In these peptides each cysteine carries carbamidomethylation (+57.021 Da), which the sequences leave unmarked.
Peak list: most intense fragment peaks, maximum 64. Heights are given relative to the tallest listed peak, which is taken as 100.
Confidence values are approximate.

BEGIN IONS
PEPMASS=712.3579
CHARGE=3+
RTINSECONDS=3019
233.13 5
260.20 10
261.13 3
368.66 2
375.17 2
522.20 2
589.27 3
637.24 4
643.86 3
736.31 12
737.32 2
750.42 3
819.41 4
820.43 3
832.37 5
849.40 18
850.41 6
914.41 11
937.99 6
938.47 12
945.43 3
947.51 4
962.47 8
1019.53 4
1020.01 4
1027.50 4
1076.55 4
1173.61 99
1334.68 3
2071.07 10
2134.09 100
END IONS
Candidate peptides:
1. PYNM[+15.9949]DVLIPEKDELSDLK, probability 99%
Modified residues: oxidation on M4; Elemental formula: C94H151N21O33S; Theoretical neutral mass: 2134.0504 Da; Precursor error: +0.7 ppm; Share of listed intensity explained: 54%; Cleavages seen: 12 of 17; Precursor neutral mass: 2134.052 Da
Matched peaks:
1173.61: y10
849.40: b7
736.31: b6
260.20: y2
962.47: b8
937.99: y16++
233.13: a2
832.37: b7-NH3
1019.53: y17++
1076.55: y9
637.24: b5
819.41: y7
947.51: y8
945.43: b8-NH3
643.86: y11++
261.13: b2
522.20: b4
375.17: b3

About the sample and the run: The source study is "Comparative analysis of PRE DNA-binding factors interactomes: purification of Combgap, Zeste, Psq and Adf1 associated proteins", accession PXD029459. Sample organism: Drosophila melanogaster. S2 nuclear extract immunoprecipitated with antibody-coupled protein A Sepharose, SDS elution, TCA precipitation, SDC reduction/alkylation, trypsin digestion, SDB-RPS StageTip cleanup; nanoLC C18 reverse phase, Orbitrap Fusion Lumos, DDA with HCD. The sample: strain: S2 cells; material: nuclear extract; extract: immunoprecipitation eluate. Digestion: trypsin. Spectrometer: Orbitrap Fusion Lumos.